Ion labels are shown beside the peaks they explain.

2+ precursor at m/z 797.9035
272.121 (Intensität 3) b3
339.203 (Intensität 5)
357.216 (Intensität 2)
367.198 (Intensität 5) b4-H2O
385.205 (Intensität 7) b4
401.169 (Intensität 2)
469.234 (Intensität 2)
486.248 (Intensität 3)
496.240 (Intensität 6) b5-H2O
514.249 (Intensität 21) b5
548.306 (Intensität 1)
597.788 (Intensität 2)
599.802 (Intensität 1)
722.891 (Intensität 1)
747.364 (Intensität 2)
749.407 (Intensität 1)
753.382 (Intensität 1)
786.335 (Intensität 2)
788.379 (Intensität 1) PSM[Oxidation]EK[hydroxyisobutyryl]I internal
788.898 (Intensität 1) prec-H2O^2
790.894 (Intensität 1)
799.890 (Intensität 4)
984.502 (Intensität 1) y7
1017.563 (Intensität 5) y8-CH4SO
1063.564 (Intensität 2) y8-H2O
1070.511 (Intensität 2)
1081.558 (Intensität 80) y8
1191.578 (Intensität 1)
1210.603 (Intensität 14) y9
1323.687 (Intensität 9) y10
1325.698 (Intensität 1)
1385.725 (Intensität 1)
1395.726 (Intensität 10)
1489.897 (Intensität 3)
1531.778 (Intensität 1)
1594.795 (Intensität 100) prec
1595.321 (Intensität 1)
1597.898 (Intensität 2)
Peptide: EAALEPSM[Oxidation]EK[hydroxyisobutyryl]IFK, probability 0.35 or EAALEPSM[Oxidation]EKIFK[hydroxyisobutyryl], probability 0.05
The doubt is over which residue is modified.

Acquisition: Organism of origin: Mus musculus. Sample details: material: kidney. Digestion enzyme: trypsin. Instrument: timsTOF Pro. Multiply charged fragments may be listed at their singly charged m/z, since the data were charge-deconvoluted.